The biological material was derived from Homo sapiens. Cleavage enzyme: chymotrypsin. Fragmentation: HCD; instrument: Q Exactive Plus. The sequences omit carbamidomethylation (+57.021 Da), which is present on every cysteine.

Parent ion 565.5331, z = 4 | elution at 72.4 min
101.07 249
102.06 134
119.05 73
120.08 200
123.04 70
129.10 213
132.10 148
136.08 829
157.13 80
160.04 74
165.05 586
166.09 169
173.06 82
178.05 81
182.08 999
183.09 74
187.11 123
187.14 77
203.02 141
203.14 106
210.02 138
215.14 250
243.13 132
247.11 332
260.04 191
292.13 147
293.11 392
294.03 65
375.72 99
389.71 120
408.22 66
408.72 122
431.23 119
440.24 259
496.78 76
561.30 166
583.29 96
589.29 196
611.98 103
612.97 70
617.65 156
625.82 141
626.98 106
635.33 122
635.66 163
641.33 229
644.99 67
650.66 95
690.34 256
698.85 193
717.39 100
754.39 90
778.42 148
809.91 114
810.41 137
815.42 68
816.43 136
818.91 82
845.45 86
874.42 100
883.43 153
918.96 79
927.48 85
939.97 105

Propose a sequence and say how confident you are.
1) IEERLHTLEEEKEELAQY: 99%

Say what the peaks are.
101.07  imm. Q
102.06  imm. E
136.08  imm. Y
182.08  y1+
183.09  y1+ M+1
215.14  a2+
243.13  b2+
292.13  y2-H2O+
293.11  y2-NH3+
389.71  b6++
431.23  b7-H2O++
440.24  b7++
496.78  b8++
561.30  b9++
589.29  b14+++
625.82  b10++
626.98  b15+++
650.66  b16+++
690.34  b11++
754.39  b12++
778.42  b6+
809.91  b13-H2O++
810.41  b13-H2O++ M+1
818.91  b13++
874.42  b14-H2O++
883.43  b14++
939.97  b15++

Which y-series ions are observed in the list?
y1.

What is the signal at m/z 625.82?
For m/z 625.82, the assignment is b10++: the first 10 residues (IEERLHTLEE), charge 2+.